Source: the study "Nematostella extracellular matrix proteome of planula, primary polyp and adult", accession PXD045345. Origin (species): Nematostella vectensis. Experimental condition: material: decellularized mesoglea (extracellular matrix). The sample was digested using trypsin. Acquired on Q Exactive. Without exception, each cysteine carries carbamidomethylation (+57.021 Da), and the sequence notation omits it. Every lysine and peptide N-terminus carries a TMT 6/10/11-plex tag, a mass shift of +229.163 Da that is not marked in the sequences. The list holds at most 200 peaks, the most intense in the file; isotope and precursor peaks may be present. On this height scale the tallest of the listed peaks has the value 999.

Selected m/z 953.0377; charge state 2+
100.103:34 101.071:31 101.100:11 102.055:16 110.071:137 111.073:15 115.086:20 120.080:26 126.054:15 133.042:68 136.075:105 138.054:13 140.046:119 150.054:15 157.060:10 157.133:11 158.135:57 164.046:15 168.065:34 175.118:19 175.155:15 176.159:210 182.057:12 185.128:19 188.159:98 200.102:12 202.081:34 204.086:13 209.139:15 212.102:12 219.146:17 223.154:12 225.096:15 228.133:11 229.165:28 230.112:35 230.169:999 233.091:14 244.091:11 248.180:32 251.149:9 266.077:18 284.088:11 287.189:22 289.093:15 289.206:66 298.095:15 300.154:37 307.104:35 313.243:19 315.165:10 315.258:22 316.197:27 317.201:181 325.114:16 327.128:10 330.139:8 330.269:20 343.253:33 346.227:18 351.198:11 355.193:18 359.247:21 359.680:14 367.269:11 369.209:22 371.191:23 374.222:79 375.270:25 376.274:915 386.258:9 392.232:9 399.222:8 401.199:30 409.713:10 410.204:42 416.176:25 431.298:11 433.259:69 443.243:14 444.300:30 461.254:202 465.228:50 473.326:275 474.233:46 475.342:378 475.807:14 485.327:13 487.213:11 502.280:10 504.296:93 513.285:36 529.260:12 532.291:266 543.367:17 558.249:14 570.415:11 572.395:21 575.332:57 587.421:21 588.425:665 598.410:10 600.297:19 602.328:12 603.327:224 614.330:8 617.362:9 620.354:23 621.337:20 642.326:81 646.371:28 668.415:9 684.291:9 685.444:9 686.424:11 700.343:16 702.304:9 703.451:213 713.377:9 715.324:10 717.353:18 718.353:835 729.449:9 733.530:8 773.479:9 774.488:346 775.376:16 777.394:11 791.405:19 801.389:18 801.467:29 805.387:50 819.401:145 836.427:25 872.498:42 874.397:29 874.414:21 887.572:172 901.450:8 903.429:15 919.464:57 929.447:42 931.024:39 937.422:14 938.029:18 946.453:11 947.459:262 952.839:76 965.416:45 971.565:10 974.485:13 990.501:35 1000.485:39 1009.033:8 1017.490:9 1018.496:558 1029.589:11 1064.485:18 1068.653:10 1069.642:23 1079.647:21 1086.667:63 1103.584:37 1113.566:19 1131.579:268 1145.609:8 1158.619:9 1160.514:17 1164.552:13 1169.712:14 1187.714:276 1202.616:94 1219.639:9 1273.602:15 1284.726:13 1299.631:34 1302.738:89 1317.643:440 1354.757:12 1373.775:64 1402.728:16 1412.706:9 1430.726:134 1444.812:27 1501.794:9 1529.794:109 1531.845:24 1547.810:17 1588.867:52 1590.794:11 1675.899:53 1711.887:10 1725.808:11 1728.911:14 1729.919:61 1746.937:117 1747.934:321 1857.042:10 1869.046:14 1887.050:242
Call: SGSAADTQAIADIVK (99%)
Formula: C76[13C]8H143N19[15N]2O28
Calculated monoisotopic mass: 1904.0621 Da
Matched intensity: 69%
Bonds covered: 14 of 14
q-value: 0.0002
Precursor neutral mass: 1904.061 Da
Ion assignments: cleaved tag = 230.169, y1 = 376.274, b6 = 718.353, y3 = 588.425, b9 = 1018.496, b12 = 1317.643, y2 = 475.342, y5 = 774.488, y9 = 1187.714, b10 = 1131.579, b4 = 532.291, b8 = 947.459, b5 = 603.327, y4 = 703.451, b3 = 461.254, b1 = 317.201, y6 = 887.572, b7 = 819.401, b13 = 1430.726, b14 = 1529.794, b11 = 1202.616, a4 = 504.296, y10 = 1302.738, b2 = 374.222, a3 = 433.259, a1 = 289.206, y11 = 1373.775, y8 = 1086.667, a8 = 919.464, a5 = 575.332, y14 = 1588.867, b8-H2O = 929.447, b9-H2O = 1000.485, a10 = 1103.584, int IAD = 300.154, int TQ = 230.112, a9 = 990.501, b12-H2O = 1299.631, imm Q = 101.071, y12 = 1444.812, int ADTQ = 416.176, y13 = 1531.845, int AIAD = 371.191, y8-NH3 = 1069.642, y1-NH3 = 359.247, a7 = 791.405, int AI = 185.128, b10-H2O = 1113.566, b7-H2O = 801.389, a2 = 346.227, a13 = 1402.728, b6-H2O = 700.343, y9-H2O = 1169.712, b3-H2O = 443.243, y10-H2O = 1284.726, int QA = 200.102, int TQ-H2O = 212.102, int AI-CO = 157.133, y4-NH3 = 686.424, y3-H2O = 570.415, y8-H2O = 1068.653, a14 = 1501.794, y4-H2O = 685.444, b13-H2O = 1412.706, int ADIV = 399.222